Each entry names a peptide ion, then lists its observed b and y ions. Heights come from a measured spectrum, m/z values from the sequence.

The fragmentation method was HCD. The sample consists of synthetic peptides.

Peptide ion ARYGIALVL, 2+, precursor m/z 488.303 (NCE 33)
132.102 16 y1
228.146 1 b2
231.170 22 y2
316.679 3 b6++
373.221 1 b7++
448.230 1 b4
561.314 5 b5
632.352 54 b6
745.436 100 b7
844.504 17 b8

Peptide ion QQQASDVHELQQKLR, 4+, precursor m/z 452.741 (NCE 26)
175.119 6 y1
208.653 2 y3++
257.124 9 b2
272.682 1 y4++
288.203 12 y2
336.711 1 y5++
351.205 37 y8+++
384.228 100 y9+++
385.183 1 b3
393.253 9 y6++
416.298 12 y3
422.570 18 y10+++
451.581 76 y11+++
456.220 2 b4
457.775 26 y7++
475.260 73 y12+++
517.946 6 y13+++
526.304 56 y8++
544.357 13 y4
568.770 2 b10++
575.838 15 y9++
632.799 1 b11++
633.352 16 y10++
658.279 2 b6
672.415 4 y5
676.868 21 y11++
712.386 6 y12++
785.499 4 y6
914.542 3 y7
1051.601 1 y8

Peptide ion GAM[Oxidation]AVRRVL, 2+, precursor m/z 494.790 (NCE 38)
129.066 100 b2
132.102 33 y1
231.170 13 y2
272.190 4 y4++
276.101 27 b3
321.724 20 y5++
347.138 11 b4
357.243 55 y6++
379.708 25 b7++
387.271 43 y3
429.242 11 b8++
466.279 12 y8++
543.373 8 y4
713.478 6 y6

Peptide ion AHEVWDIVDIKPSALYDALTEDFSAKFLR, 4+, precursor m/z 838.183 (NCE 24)
175.119 6 y1
209.103 52 b2
288.203 1 y2
338.146 25 b3
426.206 2 b7++
434.756 9 y7++
435.271 5 y3
437.214 16 b4
475.740 3 b8++
492.269 2 y8++
533.254 5 b9++
589.796 2 b10++
607.314 5 y10++
623.294 4 b5
653.843 2 b11++
682.018 9 y18+++
699.375 7 y12++
721.436 5 y6
724.716 7 y19+++
738.321 7 b6
756.888 2 y13++
762.411 27 y20+++
800.753 4 y21+++
837.946 100 b15++
851.405 9 b7
868.504 4 y7
871.471 13 y23+++
894.962 3 y15++
909.813 5 y24+++
950.473 7 b8
971.839 16 y25+++
972.487 20 b26+++
983.531 4 y8
1004.862 9 y26+++
1012.510 5 b18++
1022.523 51 y18++
1047.876 32 y27+++
1065.500 16 b9
1143.112 4 y20++
1178.584 15 b10
1200.626 5 y21++
1213.621 4 y10

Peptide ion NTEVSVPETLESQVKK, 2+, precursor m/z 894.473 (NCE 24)
147.113 1 y1
216.098 17 b2
275.208 2 y2
345.140 15 b3
374.276 1 y3
444.209 15 b4
502.335 1 y4
531.241 9 b5
579.822 3 y10++
589.367 4 y5
629.356 1 y11++
630.309 6 b6
672.872 2 y12++
718.409 2 y6
722.406 5 y13++
786.928 4 y14++
831.493 2 y7
837.451 1 y15++
932.541 2 y8
1061.584 2 y9
1070.536 1 b10
1158.636 100 y10
1257.705 8 y11
1344.737 21 y12
1443.805 5 y13
1513.738 1 b14
1572.848 2 y14

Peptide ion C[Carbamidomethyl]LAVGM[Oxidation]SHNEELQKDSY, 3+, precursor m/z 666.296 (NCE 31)
182.081 7 y1
269.113 6 y2
274.122 70 b2
345.159 85 b3
444.228 5 b4
512.235 36 y4
631.786 2 y10++
640.294 13 y5
648.284 7 b6
675.302 10 y11++
748.820 6 y12++
753.378 10 y6
777.330 66 y13++
826.865 39 y14++
862.383 100 y15++
864.888 2 b15++
882.420 3 y7
918.925 6 y16++
1125.506 8 y9
1349.597 3 y11

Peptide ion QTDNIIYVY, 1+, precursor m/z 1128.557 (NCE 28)
230.114 7 b2
281.150 6 y2
345.140 10 b3
444.213 49 y3
459.183 45 b4
557.297 26 y4
572.267 100 b5
685.352 52 b6
784.424 4 y6
848.415 33 b7
947.483 25 b8

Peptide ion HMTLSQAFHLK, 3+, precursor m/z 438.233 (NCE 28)
147.113 19 y1
260.197 22 y2
269.107 40 b2
272.666 9 y4++
285.639 13 b5++
308.184 10 y5++
370.154 62 b3
372.214 4 y6++
385.187 7 b7++
397.256 25 y3
415.730 11 y7++
483.238 69 b4
527.250 11 b9++
544.324 54 y4
570.270 31 b5
583.792 4 b10++
588.316 4 y10++
615.361 100 y5
698.329 18 b6
743.420 22 y6
769.366 4 b7
830.452 15 y7
916.435 4 b8

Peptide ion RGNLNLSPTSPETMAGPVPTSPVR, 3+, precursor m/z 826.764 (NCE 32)
175.119 5 y1
186.124 1 y3++
278.154 1 b5++
328.690 21 y6++
334.696 1 b6++
371.240 7 y3
378.212 2 b7++
426.751 3 y8++
441.257 4 b4
455.261 1 y9++
458.272 10 y4
477.262 1 b9++
490.780 1 y10++
520.778 1 b10++
555.300 6 b5
556.300 2 y11++
559.320 5 y5
633.826 4 b12++
656.373 100 y6
668.384 21 b6
684.349 10 b13++
719.872 4 y14++
749.870 1 b14++
755.416 62 b7
763.388 1 y15++
785.388 2 b15++
813.899 1 b16++
852.494 77 y8
862.425 1 b17++
862.438 1 y17++
909.515 100 y9
953.516 14 b9
980.552 46 y10
1040.548 64 b10
1111.593 10 y11
1212.641 8 y12
1266.644 10 b12
1341.683 3 y13
1367.691 6 b13
1438.736 6 y14
1498.732 3 b14
1525.768 1 y15
1569.769 5 b15
1626.790 9 b16
1626.816 9 y16